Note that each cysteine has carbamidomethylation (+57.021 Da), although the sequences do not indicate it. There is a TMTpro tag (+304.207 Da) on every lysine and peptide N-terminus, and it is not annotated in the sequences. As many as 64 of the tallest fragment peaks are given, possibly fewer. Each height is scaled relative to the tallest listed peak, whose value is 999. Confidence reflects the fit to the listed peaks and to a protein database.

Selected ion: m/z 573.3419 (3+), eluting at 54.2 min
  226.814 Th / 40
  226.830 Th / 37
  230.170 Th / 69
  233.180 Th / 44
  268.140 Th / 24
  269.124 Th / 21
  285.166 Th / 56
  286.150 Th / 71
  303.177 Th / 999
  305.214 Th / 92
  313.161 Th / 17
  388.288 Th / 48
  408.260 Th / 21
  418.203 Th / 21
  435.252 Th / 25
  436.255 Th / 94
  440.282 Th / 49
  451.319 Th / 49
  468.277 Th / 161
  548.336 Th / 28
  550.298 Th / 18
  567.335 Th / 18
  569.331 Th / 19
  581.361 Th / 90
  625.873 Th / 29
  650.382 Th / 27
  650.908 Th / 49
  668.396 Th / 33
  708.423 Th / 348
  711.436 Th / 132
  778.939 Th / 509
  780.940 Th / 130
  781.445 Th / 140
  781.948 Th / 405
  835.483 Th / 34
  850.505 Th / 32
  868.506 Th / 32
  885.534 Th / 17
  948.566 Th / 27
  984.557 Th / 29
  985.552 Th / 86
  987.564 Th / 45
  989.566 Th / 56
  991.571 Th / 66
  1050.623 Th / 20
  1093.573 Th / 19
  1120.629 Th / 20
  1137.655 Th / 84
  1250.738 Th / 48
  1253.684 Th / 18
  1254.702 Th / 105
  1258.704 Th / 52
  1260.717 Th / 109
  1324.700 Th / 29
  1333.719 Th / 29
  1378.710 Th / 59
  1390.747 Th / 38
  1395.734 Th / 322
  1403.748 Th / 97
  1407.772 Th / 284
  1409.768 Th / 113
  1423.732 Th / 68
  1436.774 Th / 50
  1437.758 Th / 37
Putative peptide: YISSLKDQR (0.99)
Mods: only the fixed ones
Matched intensity: 39%
Backbone bonds with an ion: 6 of 8
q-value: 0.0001
Observed mass: 1717.004 Da
Residues whose order the peaks leave open: S4-L5, Q8-R9
Annotation: 303.18 (y2); 418.20 (y3); 850.51 (y4); 1050.62 (y6); 1137.66 (y7); 569.33 (y7^2); 1250.74 (y8); 625.87 (y8^2); 468.28 (b1); 581.36 (b2); 668.40 (b3); 868.51 (b5); 650.91 (b6^2); 708.42 (b7^2); 285.17 (y2-18); 286.15 (y2-17); 1120.63 (y7-17); 650.38 (b3-18); 440.28 (a1); 567.34 (p-18^3); 305.21 (cleaved tag)

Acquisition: The peptides result from digestion with trypsin. MS used: Orbitrap Fusion Lumos.